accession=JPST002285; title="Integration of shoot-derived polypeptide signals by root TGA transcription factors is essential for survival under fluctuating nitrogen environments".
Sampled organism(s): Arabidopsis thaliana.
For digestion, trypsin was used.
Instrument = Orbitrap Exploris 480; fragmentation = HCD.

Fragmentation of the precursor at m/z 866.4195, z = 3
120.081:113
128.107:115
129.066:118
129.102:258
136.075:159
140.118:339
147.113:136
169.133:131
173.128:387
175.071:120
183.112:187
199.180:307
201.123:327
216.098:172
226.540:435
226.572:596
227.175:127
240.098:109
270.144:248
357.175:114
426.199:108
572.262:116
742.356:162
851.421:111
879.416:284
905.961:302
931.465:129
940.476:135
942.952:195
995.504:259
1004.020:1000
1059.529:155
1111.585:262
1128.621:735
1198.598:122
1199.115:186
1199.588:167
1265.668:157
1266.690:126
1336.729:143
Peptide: LLEQDNPDLGYDAAKGEYVDMIK
Reliability: 0.60
Next best: anything else (0.40)
Precursor neutral mass: 2596.237 Da
Peak labels: y(1)-H2O at 129.10 | imm. Y at 136.08 | y(1) at 147.11 | a(2) at 199.18 | b(2) at 227.18 | y(7)-H2O at 879.42 | y(17)^2+ at 942.95